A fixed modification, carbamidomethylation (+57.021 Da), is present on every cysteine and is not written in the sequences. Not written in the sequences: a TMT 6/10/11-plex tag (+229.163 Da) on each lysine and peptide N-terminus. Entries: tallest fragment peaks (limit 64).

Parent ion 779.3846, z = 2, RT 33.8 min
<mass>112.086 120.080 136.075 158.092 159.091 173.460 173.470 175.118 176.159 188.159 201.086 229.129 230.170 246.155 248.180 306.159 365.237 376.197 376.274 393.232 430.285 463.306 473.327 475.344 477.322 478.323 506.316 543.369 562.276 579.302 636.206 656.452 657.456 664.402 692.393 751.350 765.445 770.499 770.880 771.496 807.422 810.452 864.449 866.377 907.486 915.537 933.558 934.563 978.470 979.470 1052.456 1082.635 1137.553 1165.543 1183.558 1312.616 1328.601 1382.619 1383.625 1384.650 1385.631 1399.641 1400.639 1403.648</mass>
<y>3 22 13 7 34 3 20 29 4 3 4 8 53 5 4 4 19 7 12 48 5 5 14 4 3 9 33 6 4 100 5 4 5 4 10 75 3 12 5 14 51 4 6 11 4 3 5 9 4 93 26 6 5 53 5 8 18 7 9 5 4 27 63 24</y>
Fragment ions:
579.30 y4
979.47 b6
751.35 y6
230.17 tag ion
1165.54 b7
807.42 b4
393.23 b1
159.09 imm W
506.32 b2
175.12 y1
1052.46 y8
120.08 imm F
365.24 a1
136.08 imm Y
866.38 y7
692.39 b3
478.32 a2
1312.62 b8
229.13 y2-NH3
376.20 y3-NH3
158.09 y1-NH3
864.45 b5
1137.55 a7
246.16 y2
770.88 precursor-NH3++
562.28 y4-NH3
664.40 a3
112.09 imm R-NH3
Proposed peptides:
#1 YLWDGDWFAR: 0.99
PTMs: only the fixed ones | Chemical formula: C73[13C]4H101N16[15N]O18 | Intensity explained: 69% | Cleavages seen: 9 of 9 | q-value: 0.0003 | Species: Chaetomium thermophilum | Observed mass: 1556.755 Da
Probable second peptide in the scan: TVLLNYFQQEA, charge 2, m/z 777.92; its peaks: b2 430.29, b3 543.37, b4 656.45, b5 770.50, b6 933.56

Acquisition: Sample organism: Thermochaetoides thermophila. The sample: strain: CGMCC 3.17990; material: mycelium; medium: CCM medium; time: 3 days growth; temperature: 30, 50 and 55 °C mixed in one TMT set; fraction: 13. Cleavage enzyme: trypsin. The instrument in this experiment was Q Exactive Plus; ions were fragmented by HCD.